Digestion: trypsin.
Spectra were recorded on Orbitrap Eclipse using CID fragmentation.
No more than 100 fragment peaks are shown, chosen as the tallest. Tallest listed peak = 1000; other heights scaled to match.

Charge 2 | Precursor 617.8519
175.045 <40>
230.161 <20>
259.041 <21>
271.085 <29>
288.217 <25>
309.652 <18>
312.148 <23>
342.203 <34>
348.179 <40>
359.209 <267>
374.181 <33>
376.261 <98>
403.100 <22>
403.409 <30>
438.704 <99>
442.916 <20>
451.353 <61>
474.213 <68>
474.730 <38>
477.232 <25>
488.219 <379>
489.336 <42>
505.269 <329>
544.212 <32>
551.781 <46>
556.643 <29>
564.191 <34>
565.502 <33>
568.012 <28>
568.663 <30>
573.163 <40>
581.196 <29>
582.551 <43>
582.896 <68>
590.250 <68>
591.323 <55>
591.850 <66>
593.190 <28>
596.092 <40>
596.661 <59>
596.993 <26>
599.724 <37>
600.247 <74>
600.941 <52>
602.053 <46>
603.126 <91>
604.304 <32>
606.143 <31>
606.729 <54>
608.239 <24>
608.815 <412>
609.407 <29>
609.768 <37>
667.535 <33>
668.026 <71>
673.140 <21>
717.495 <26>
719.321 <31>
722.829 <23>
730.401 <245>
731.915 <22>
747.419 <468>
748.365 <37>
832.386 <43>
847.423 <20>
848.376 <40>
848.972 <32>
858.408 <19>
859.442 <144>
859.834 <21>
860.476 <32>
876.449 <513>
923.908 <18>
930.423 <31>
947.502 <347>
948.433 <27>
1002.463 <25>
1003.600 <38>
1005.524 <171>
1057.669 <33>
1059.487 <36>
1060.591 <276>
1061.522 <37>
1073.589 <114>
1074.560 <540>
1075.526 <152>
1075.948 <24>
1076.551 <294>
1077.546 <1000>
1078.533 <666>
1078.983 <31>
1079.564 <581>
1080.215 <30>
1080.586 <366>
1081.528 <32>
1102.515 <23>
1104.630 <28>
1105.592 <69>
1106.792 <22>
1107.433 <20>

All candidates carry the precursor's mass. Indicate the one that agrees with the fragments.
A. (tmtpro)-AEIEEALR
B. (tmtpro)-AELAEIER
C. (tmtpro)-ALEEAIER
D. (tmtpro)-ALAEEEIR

The peptide is (tmtpro)-AEIEEALR (A). How many b and y ions does each candidate match? 7 for A, 4 for B, 5 for C and 5 for D.

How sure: 99%
Labelled peaks:
ion	m/z
y3-NH3	342.203
b1	376.261
y6	730.401
b4	747.419
y7	859.442
b5	876.449
b6	947.502
b7	1060.591